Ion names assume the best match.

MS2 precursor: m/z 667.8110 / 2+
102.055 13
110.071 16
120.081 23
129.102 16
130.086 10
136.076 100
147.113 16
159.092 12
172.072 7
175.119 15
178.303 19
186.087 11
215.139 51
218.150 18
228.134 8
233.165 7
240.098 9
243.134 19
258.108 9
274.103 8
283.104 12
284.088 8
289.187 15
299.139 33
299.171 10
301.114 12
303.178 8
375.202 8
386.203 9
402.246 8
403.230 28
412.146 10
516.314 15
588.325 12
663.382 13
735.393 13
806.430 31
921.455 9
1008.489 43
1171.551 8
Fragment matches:
  175.119 y1 +R
  303.178 y3 +GA
  402.246 y4 +V
  588.325 y5 +W
  735.393 y6 +F
  806.430 y7 +A
  921.455 y8 +D
  1008.489 y9 +S
  1171.551 y10 +Y
  299.139 a2
  228.134 internal VGA
  274.103 internal SDA
  120.081 Imm-F
  136.076 Imm-Y
  159.092 Imm-W
Best hit: YYSDAFWVGAR [0.99]
Calculated monoisotopic mass: 1333.6091 Da | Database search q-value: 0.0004 | Protein: C-type lectin domain-containing protein (O3P69_015932, A0AAW0T8Y2) | Protein positions: 290-300 | Observed mass: 1333.607 Da

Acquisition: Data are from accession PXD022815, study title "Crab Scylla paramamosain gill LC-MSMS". The specimen is from Scylla paramamosain. Protein cleavage by trypsin. Peptides were fragmented with HCD and the spectra were recorded on Orbitrap Fusion Lumos.